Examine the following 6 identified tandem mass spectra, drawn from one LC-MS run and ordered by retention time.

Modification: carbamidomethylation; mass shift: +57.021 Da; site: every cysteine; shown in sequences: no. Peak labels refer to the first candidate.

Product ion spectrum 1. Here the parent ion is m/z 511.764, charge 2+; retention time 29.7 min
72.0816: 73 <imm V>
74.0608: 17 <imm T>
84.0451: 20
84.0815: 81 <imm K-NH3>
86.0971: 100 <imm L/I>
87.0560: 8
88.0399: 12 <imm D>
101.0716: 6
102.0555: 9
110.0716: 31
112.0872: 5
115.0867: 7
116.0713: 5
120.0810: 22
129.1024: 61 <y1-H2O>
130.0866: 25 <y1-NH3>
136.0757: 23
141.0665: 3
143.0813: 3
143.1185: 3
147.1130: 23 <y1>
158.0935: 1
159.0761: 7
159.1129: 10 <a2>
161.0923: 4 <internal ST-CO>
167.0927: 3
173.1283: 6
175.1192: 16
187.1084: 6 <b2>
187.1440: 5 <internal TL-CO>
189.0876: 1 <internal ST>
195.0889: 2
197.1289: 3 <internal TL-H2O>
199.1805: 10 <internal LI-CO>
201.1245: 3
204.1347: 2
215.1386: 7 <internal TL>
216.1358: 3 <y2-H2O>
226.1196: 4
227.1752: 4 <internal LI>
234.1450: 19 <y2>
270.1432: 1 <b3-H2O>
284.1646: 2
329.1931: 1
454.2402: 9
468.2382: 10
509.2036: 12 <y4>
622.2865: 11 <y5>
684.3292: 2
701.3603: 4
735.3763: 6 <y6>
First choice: VSTLICDSK
ID confidence: near certain
Other contenders: none

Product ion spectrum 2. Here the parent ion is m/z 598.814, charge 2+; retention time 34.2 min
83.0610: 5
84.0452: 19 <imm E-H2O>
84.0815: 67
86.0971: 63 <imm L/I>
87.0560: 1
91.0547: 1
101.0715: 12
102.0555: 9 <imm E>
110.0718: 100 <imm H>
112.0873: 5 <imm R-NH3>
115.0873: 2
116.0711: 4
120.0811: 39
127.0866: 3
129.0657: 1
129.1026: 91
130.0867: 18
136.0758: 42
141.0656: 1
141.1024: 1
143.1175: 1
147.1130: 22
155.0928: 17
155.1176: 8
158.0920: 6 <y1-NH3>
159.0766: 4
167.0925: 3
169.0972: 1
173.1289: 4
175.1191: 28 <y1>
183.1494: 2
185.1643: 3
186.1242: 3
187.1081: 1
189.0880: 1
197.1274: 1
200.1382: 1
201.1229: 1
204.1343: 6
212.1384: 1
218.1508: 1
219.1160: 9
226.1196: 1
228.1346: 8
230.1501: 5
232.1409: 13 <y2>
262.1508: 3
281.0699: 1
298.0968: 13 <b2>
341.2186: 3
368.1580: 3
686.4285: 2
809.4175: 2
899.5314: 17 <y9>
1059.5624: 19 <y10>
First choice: HCGGVIVLEGR
ID confidence: near certain
Other contenders: none

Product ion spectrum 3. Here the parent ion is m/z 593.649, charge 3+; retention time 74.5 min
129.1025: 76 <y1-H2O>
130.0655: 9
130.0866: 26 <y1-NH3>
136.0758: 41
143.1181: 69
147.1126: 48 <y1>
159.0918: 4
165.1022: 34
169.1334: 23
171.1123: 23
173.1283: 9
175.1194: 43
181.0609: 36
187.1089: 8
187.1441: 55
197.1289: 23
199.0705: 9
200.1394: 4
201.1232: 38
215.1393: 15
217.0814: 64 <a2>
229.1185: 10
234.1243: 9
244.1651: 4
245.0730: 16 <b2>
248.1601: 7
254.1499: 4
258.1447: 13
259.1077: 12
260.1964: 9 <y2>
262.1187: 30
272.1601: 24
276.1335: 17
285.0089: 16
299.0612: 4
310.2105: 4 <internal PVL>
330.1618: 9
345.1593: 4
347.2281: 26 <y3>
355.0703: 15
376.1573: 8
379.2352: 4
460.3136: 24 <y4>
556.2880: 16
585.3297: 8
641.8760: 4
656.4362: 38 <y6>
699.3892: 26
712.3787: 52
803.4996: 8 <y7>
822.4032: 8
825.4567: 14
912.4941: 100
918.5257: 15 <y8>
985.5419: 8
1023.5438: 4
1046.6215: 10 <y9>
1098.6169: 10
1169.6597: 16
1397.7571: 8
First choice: DENFNIKDFPVLSLK
ID confidence: near certain
Other contenders: none

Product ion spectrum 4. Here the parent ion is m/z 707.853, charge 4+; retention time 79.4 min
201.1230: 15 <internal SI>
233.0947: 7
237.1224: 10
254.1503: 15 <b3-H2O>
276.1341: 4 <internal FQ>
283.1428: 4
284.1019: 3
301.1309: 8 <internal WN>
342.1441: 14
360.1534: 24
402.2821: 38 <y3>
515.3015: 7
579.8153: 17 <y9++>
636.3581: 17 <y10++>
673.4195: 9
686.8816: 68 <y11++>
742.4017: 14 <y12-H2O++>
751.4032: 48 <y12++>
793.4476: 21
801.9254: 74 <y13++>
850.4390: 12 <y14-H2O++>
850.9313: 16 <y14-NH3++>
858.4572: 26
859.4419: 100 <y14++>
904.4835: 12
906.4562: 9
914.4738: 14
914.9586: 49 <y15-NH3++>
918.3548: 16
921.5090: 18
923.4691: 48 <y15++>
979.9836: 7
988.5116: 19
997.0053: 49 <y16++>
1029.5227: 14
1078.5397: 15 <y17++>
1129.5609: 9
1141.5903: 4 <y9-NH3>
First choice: ASIWNTYFQDTETIEQIDRDVKR
ID confidence: near certain
Other contenders: none

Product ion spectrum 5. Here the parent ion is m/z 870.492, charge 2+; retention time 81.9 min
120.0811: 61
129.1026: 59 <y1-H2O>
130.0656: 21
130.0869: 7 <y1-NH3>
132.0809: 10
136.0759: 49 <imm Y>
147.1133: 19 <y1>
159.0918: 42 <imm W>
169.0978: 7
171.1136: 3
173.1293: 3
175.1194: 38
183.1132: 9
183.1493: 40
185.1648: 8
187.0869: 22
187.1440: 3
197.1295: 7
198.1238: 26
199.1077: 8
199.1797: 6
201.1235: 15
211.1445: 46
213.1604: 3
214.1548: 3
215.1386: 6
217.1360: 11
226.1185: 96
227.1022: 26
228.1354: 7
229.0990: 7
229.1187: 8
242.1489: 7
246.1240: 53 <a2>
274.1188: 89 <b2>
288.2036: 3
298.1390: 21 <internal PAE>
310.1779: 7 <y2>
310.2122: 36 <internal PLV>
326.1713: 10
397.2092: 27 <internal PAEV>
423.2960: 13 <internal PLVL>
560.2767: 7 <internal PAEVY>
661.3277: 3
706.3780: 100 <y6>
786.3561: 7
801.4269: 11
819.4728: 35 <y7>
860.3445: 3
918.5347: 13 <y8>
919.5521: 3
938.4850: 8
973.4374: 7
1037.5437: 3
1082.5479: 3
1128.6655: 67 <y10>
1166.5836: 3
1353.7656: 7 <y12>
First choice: SWLPQPLVLPAEVYK
ID confidence: near certain
Other contenders: none

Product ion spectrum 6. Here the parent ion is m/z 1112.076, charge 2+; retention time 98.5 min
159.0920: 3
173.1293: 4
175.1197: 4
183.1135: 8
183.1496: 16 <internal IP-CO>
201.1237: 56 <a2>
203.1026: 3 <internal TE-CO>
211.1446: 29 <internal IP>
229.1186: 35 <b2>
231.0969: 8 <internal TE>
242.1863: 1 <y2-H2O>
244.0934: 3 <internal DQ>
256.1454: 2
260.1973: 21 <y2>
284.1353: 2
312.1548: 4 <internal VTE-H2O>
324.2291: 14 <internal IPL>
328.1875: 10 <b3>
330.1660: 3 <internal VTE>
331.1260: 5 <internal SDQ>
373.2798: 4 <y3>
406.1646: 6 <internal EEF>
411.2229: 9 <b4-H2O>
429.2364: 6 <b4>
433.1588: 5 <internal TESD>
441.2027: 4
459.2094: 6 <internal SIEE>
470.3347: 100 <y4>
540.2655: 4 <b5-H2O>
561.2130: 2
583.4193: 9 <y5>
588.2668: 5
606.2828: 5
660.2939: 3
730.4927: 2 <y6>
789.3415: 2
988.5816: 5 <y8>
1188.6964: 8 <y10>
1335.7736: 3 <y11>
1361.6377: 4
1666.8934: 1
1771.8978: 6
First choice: DIVTESDQFSIEEFIPLLK
ID confidence: near certain
Other contenders: none

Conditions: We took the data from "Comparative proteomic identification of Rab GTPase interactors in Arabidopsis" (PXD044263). The sample was taken from Arabidopsis thaliana. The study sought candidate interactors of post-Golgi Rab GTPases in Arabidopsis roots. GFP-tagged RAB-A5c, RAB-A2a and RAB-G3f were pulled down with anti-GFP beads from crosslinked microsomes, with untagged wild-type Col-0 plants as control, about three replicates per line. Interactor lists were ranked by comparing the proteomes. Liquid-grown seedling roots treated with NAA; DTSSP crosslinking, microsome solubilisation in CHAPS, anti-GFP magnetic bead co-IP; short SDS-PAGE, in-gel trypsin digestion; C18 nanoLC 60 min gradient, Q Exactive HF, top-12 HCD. Experimental condition: strain: Col-0; material: roots; treatment: naphthyl acetic acid; dose: 5 µM; time: 3 days after treatment (17 days growth); medium: 0.3x Murashige and Skoog, 1% sucrose, liquid; extract: anti-GFP co-immunoprecipitation of crosslinked microsomes. Protease: trypsin.